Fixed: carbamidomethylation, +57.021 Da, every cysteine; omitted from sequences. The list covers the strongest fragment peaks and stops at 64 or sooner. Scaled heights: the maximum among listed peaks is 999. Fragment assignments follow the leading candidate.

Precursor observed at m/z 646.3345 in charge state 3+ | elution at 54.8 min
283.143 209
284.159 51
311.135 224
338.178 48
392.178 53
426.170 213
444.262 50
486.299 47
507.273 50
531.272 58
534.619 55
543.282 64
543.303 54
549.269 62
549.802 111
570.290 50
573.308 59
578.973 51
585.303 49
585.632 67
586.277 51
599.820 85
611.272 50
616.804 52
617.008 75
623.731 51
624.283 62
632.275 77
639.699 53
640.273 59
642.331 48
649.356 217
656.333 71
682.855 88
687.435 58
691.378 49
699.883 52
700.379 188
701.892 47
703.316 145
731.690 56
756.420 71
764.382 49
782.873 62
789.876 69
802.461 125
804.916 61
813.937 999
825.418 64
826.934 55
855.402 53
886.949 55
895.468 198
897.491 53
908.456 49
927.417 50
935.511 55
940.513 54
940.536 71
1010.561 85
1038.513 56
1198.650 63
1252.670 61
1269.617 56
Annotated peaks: 687.435 -> y6, 802.461 -> y7 +D, 1010.561 -> y9 +AH, 1198.650 -> y11 +TS, 599.820 -> y11^2+, 649.356 -> y12^2+ +V, 699.883 -> y13^2+ +T, 756.420 -> y14^2+ +L, 813.937 -> y15^2+ +D, 895.468 -> y16^2+ +Y, 311.135 -> b2 +FY, 426.170 -> b3 +D, 789.876 -> b14^2+, 691.378 -> y13-NH3^2+, 886.949 -> b16-H2O^2+, 283.143 -> a2, 392.178 -> internal-YDL
Top hit: FYDLTVTSAHDQSLVLK (very strong, 99%)
Mods: none
Elemental formula: C88H137N21O28
Monoisotopic mass: 1935.9942 Da
Mass error: -6.5 ppm
Backbone bonds with an ion: 10 of 16
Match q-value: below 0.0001
Source protein: Collagen alpha-3(VI) chain (COL6A3, P12111)
Position in protein: 3019-3035
Taxon: Homo sapiens

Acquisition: The specimen is from Homo sapiens. Sample details: material: esophagogastric junction tissue. Protease for the digest: trypsin. MS/MS acquired on autoflex.